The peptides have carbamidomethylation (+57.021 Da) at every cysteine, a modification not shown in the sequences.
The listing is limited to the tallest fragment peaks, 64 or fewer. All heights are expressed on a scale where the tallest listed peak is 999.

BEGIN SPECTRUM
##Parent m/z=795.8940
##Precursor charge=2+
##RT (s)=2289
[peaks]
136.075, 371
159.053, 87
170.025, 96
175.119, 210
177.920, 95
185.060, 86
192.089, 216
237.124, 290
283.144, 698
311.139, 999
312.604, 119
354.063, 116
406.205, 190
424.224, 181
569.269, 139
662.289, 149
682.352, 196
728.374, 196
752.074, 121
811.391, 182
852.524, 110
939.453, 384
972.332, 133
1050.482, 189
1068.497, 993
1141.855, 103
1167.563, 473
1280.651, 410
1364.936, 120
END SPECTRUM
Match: YFLVEQEIYGSSR
Confidence: secure, 99%
Runners-up: n/a
Modified residues: none
Chemical formula: C73H107N17O23
Monoisotopic mass: 1589.7726 Da
Precursor error: +0.5 ppm
Share of listed intensity explained: 73%
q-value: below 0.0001
Protein's organism: Flavobacterium johnsoniae
Order not shown by the fragments: Y1-F2, G10-S12
Fragment ions: 311.139 [b2+], 1068.497 [y9+], 283.144 [a2+], 1167.563 [y10+], 1280.651 [y11+], 939.453 [y8+], 136.075 [Y immonium], 175.119 [y1+], 682.352 [y6+], 406.205 [y4+], 1050.482 [y9-H2O+], 811.391 [y7+], 424.224 [b3+], 569.269 [y5+]

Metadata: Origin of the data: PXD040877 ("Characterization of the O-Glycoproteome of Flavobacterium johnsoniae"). The origin of the sample is Flavobacterium johnsoniae UW101. Sample conditions: strain: UW101; extract: SDS-PAGE gel bands, trypsin digest. The peptides come from proteins digested with trypsin. Instrument used: Orbitrap Fusion Lumos.